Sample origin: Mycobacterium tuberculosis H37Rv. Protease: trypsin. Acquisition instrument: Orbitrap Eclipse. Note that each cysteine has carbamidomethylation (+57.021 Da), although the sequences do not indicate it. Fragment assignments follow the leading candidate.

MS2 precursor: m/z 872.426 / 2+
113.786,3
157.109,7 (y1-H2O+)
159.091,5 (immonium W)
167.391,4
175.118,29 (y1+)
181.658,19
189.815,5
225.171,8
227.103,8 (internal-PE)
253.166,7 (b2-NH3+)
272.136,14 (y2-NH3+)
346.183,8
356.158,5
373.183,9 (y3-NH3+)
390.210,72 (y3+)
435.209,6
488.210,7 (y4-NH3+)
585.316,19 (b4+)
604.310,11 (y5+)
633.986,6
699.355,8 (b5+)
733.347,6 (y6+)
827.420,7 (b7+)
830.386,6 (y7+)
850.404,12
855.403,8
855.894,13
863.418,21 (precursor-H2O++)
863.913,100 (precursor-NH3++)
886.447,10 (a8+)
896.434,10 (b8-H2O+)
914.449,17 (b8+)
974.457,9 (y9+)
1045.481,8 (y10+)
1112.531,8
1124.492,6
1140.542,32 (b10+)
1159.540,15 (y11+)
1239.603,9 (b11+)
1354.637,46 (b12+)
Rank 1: RLWENAGSPEVDTNR
Reliability: 0.99
PTMs: none; Monoisotopic mass: 1742.8336 Da; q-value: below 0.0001; Protein match: 3-oxoacyl-[acyl-carrier-protein] synthase 2 (kasB, P9WQD7)